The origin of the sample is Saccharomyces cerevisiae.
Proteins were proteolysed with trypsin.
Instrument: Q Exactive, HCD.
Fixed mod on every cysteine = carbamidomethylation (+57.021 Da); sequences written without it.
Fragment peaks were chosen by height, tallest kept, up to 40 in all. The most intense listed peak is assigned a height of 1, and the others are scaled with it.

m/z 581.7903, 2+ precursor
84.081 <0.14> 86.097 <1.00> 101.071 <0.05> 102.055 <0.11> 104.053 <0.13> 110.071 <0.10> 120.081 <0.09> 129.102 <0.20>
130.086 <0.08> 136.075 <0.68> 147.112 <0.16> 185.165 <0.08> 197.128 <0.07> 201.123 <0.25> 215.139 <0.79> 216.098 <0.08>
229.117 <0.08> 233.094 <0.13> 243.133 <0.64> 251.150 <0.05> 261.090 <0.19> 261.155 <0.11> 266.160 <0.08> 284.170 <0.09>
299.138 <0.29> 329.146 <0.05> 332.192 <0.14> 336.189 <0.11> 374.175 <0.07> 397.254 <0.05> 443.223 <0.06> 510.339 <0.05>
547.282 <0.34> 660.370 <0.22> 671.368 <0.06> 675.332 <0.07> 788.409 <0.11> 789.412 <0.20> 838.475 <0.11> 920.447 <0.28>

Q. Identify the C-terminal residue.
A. K (lysine).

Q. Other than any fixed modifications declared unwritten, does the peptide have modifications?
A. Nope.

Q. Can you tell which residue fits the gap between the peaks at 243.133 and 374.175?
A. The spacing of 131.042 matches methionine (M), whose residue mass is 131.040.

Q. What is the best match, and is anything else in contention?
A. LEMEISQANK (0.99)

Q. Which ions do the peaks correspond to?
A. immonium K-NH3 at 84.08, immonium L/I at 86.10, immonium Q at 101.07, immonium E at 102.06, immonium M at 104.05, y1-H2O at 129.10, y1-NH3 at 130.09, y1 at 147.11, int IS at 201.12, a2 at 215.14, int SQ at 216.10, int EM-CO at 233.09, b2 at 243.13, int EM at 261.09, y2 at 261.16, y3 at 332.19, b3 at 374.18, y4-NH3 at 443.22, y5 at 547.28, y6 at 660.37, y7 at 789.41, y8 at 920.45